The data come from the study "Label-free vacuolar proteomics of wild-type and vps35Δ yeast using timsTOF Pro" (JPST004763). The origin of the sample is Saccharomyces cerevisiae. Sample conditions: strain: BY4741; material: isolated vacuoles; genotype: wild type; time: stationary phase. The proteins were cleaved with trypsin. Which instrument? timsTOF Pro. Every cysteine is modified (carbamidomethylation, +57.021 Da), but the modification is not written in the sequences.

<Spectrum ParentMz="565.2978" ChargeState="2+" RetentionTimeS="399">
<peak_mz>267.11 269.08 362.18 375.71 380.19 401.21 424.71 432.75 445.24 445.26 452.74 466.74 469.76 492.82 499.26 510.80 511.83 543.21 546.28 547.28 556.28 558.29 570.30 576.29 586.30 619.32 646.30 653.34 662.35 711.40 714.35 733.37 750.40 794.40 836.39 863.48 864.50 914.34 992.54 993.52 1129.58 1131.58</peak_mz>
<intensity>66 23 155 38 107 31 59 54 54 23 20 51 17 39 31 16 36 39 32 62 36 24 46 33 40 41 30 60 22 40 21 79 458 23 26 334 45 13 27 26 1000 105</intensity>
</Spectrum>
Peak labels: 445.24: y4, 653.34: y6 +HA, 750.40: y7 +P, 375.71: y7^2+, 863.48: y8 +I, 992.54: y9 +E, 267.11: b2 +HE, 380.19: b3 +I, 499.26: y5-NH3, 733.37: y7-NH3, 362.18: b3-H2O, 556.28: precursor-H2O^2+, 1129.58: precursor
Putative peptide: HEIPHAAAQR - 99%
Monoisotopic mass: 1128.5788 Da
Precursor error: +2.0 ppm
Backbone bonds with an ion: 5 of 9
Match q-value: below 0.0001
Source protein: Low affinity vacuolar monovalent cation/H(+) antiporter (VNX1, P42839)
Protein positions: 379-388
Protein's organism: Saccharomyces cerevisiae
Precursor neutral mass: 1128.581 Da